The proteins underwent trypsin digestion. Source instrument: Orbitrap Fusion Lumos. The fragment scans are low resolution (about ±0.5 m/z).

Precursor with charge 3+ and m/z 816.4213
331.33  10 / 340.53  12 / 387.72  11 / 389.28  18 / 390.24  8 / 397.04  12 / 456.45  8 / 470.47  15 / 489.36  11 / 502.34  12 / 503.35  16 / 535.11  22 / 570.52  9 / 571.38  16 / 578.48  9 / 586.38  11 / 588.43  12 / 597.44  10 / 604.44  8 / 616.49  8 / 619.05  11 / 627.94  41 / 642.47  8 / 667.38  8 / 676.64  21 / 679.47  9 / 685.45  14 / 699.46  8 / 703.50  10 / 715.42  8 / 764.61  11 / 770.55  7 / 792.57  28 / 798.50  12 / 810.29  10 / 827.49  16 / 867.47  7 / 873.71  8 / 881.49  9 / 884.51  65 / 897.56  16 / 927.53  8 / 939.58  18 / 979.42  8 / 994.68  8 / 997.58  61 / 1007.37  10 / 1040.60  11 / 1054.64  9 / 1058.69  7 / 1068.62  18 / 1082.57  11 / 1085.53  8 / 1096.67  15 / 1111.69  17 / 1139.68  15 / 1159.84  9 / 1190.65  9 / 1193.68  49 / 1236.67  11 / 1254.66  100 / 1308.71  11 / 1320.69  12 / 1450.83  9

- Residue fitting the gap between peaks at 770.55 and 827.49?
  The two peaks differ by 56.94; this matches glycine (G), residue mass 57.02.

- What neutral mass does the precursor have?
  Computed: 2446.242 Da. Method: (m/z − 1.00728) × 3.

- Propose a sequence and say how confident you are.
  RGHQVTLFEADPVIGGQFNYAK, 99%

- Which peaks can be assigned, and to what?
  340.53 is b6^2+, 397.04 is b7^2+, 470.47 is b8^2+, 570.52 is b10^2+, 578.48 is b5, 597.44 is y11^2+, 619.05 is b11-18^2+, 627.94 is b11^2+, 642.47 is y5, 667.38 is b12-18^2+, 676.64 is b12^2+, 679.47 is b6, 764.61 is y21^3+ or a7, 770.55 is y6, 792.57 is b7, 827.49 is y7, 867.47 is y8-17, 884.51 is y8, 939.58 is b8, 997.58 is y9, 1068.62 is b9, 1096.67 is y10, 1111.69 is a10, 1139.68 is b10, 1193.68 is y11, 1236.67 is b11-18, 1254.66 is b11, 1308.71 is y12, 1450.83 is b13

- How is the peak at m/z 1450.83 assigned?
  It is b13 at m/z 1450.83: the first 13 residues (RGHQVTLFEADPV), charge 1+.